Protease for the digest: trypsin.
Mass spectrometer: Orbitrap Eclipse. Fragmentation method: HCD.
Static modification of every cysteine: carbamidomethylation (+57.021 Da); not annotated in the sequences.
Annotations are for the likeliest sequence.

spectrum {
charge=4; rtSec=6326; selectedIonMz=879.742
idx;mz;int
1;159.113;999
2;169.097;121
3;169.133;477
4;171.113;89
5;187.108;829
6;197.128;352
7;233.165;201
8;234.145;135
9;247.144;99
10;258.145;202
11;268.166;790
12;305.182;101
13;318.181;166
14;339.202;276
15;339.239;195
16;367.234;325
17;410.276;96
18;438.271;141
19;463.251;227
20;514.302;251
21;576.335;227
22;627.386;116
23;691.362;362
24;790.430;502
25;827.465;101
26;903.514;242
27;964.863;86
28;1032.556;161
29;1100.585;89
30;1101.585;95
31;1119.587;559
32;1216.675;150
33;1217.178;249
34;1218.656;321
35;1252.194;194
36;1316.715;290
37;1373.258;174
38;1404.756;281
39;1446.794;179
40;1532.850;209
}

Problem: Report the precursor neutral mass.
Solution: Multiplying (m/z − 1.00728) by 4 gives a neutral mass of 3514.939 Da.

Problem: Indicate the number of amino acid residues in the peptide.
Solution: 34 residues in total.

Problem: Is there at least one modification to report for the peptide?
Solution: No modification to report.

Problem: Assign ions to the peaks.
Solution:
m/z 234.145: y2 +SK
m/z 305.182: y3 +A
m/z 463.251: y5 +SA
m/z 576.335: y6 +L
m/z 691.362: y7 +D
m/z 790.430: y8 +V
m/z 903.514: y9 +I
m/z 1032.556: y10 +E
m/z 1119.587: y11 +S
m/z 1218.656: y12 +V
m/z 1404.756: y14 +SV
m/z 1532.850: y15 +K
m/z 1216.675: y23^2+
m/z 1252.194: y24^2+ +A
m/z 1316.715: y25^2+ +E
m/z 1373.258: y26^2+ +I
m/z 1446.794: y27^2+ +F
m/z 964.863: y27^3+
m/z 187.108: b2 +SV
m/z 258.145: b3 +A
m/z 1101.585: y11-18
m/z 169.097: b2-18
m/z 159.113: a2
m/z 169.133: internal-PV-28
m/z 171.113: internal-VA
m/z 197.128: internal-PV
m/z 247.144: internal-VF
m/z 268.166: internal-VAP
m/z 318.181: internal-AVF
m/z 339.202: internal-APVA
m/z 367.234: internal-VAPV
m/z 514.302: internal-PVAVF
m/z 627.386: internal-PVAVFI
m/z 1217.178: y23^2+ iso1

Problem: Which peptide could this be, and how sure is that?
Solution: SVAPVAVFIEASETDLKLIKSVVSEIVDLSAASK, probability 99%

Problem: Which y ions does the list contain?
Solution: y2, y3, y5, y6, y7, y8, y9, y10, y11, y12, y14, y15, y23, y24, y25, y26 and y27.

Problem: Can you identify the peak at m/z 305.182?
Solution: That's y3 at m/z 305.182, in other words the last 3 residues (ASK), charge 1+.

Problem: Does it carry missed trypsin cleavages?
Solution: 2, after K17 and K20.